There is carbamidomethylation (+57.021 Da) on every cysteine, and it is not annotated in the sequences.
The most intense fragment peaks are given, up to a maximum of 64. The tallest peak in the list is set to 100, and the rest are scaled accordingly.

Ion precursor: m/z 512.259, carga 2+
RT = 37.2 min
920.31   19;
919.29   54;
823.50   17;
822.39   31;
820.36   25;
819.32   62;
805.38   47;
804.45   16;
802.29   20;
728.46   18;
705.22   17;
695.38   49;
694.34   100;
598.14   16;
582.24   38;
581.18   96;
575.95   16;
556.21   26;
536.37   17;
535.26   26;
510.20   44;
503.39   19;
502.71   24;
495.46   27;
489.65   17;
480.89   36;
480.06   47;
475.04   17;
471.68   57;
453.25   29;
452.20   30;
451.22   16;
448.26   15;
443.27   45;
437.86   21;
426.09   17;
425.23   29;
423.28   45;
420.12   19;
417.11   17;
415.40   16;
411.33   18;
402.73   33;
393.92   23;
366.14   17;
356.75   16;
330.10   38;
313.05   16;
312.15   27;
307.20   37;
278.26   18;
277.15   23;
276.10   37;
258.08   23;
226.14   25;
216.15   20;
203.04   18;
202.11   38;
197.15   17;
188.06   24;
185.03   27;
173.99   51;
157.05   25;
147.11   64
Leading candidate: NSQIASFEK
Confidence: firm, 99%
Mods: none; Elemental formula: C44H70N12O16; Explained intensity: 42%; Cleavages seen: 7 of 8; From protein: Chromosome partition protein Smc (smc, D6GTV4); Order not fixed by the main ion series: N1-S2
Fragment matches: 147.11 y1 +K; 276.10 y2 +E; 423.28 y3 +F; 510.20 y4 +S; 581.18 y5 +A; 694.34 y6 +I; 822.39 y7 +Q; 202.11 b2 +NS; 330.10 b3 +Q; 443.27 b4 +I; 258.08 y2-H2O; 185.03 b2-NH3; 312.15 b3-H2O; 425.23 b4-H2O; 173.99 a2; 503.39 precursor-H2O++; 582.24 y5 isotope; 695.38 y6 isotope; 823.50 y7 isotope

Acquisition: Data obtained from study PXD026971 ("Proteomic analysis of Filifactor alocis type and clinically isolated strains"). The origin of the sample is Filifactor alocis. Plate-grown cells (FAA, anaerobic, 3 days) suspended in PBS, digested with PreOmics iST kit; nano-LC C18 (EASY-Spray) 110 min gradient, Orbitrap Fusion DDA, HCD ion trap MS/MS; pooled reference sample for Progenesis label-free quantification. Proteins were subjected to digestion with trypsin. The measurements used Orbitrap Fusion as the mass spectrometer and HCD for fragmentation. Fragment m/z values are accurate only to about 0.5.